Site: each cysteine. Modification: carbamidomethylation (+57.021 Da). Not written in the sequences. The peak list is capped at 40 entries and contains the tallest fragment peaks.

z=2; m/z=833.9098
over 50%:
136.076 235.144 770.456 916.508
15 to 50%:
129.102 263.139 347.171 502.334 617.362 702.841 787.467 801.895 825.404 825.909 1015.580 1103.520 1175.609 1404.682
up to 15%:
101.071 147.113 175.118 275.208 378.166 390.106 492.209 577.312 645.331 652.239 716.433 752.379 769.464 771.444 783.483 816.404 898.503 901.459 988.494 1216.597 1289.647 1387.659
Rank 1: YVDNCVEAVDNLKK
Certainty: 99%
Monoisotopic mass: 1665.8032 Da; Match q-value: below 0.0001; Observed mass: 1665.805 Da; Stretches of unproven order: N11-L12
Fragment annotation:
a2 235.144
imm Y 136.076
y8 916.508
y12 1404.682
y9 1015.580
y1-H2O 129.102
b2 263.139
y7 787.467
y12++ 702.841
y5 617.362
y10 1175.609
y4 502.334
y6 716.433
y1 147.113
b3 378.166
y11 1289.647
y2 275.208
y11++ 645.331
b5 652.239
y8-H2O 898.503
y7-H2O 769.464
y13++ 752.379
b4 492.209
internal DNC 390.106
y12-NH3 1387.659

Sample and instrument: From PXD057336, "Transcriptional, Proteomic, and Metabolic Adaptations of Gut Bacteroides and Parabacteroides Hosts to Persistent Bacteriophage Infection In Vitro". The protease used was trypsin. Spectra were acquired by HCD fragmentation; the instrument was Orbitrap Exploris 480.